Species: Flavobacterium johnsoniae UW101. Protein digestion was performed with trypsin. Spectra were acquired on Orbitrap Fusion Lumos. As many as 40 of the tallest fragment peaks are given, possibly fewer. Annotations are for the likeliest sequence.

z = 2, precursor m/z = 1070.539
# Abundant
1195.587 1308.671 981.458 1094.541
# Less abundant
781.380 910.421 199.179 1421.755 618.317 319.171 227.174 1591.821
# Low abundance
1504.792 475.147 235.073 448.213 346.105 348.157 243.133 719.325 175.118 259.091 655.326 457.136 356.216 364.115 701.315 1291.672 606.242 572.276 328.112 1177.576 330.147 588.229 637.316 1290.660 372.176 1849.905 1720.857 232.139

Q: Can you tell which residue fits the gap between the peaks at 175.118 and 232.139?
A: The distance between the peaks is 57.021, which fits the residue mass of glycine (G), 57.021.

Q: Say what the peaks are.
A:
  175.118 y1
  199.179 a2
  227.174 b2
  232.139 y2
  235.073 int. SM[Oxidation]
  243.133 int. LE
  259.091 int. EE
  319.171 y3
  330.147 int. SM[Oxidation]I-H2O
  346.105 int. ESM[Oxidation]-H2O
  348.157 int. SM[Oxidation]I
  356.216 b3
  364.115 int. ESM[Oxidation]
  372.176 int. LEE
  448.213 y4
  618.317 y6
  655.326 b6-CH4SO
  701.315 b6-H2O
  719.325 b6
  781.380 y7
  910.421 y8
  981.458 y9
  1094.541 y10
  1177.576 y11-H2O
  1195.587 y11
  1290.660 y12-H2O
  1291.672 y12-H2O iso1
  1308.671 y12
  1421.755 y13
  1504.792 y14-CH4SO
  1591.821 y15-CH4SO
  1720.857 y16-CH4SO
  1849.905 y17-CH4SO

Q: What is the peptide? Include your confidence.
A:
1. LLEESM[Oxidation]ILTLAEYGLESGR (0.99)

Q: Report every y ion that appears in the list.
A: y1, y2, y3, y4, y6, y7, y8, y9, y10, y11, y12 and y13.

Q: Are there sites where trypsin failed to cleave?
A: No.

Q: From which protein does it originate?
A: Octanoyltransferase (lipB, A5FIL6), residues 121 to 139.